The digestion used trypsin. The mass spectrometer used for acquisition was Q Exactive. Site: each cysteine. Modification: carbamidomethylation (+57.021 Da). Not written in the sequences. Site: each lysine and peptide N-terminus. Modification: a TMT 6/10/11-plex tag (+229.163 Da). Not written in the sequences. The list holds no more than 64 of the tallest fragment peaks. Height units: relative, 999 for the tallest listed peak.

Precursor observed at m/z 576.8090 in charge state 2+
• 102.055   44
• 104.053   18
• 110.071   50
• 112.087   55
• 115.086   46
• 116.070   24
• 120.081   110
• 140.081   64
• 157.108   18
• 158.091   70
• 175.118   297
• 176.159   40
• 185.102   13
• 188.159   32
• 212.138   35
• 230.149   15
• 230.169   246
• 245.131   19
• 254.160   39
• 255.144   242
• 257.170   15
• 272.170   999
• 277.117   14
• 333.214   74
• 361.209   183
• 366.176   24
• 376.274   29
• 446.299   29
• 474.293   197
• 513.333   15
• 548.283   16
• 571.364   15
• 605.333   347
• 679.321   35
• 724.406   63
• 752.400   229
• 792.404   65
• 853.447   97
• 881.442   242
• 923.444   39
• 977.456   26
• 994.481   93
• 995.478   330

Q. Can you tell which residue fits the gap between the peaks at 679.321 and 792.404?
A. gap=113.083; residue=leucine or isoleucine (L/I); residue mass=113.084

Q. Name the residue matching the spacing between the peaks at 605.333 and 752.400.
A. Observed 147.067, residue mass 147.068, matched to phenylalanine (F).

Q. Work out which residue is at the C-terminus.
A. Arginine, i.e. R.

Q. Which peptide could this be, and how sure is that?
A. MLMFEPR (almost certain, 99%)

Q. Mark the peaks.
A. 102.055 = imm. E, 104.053 = imm. M, 112.087 = imm. R-NH3, 120.081 = imm. F, 157.108 = y1-H2O, 158.091 = y1-NH3, 175.118 = y1, 230.169 = tag ion, 245.131 = internal LM, 254.160 = y2-H2O, 255.144 = y2-NH3, 272.170 = y2, 277.117 = internal FE, 333.214 = a1, 361.209 = b1, 446.299 = a2, 474.293 = b2, 548.283 = y4, 605.333 = b3, 679.321 = y5, 724.406 = a4, 752.400 = b4, 792.404 = y6, 853.447 = a5, 881.442 = b5

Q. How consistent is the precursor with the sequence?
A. The deviation from the calculated m/z of 576.8090 is 0.0 ppm.

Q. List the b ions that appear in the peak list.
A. b1, b2, b3, b4 and b5.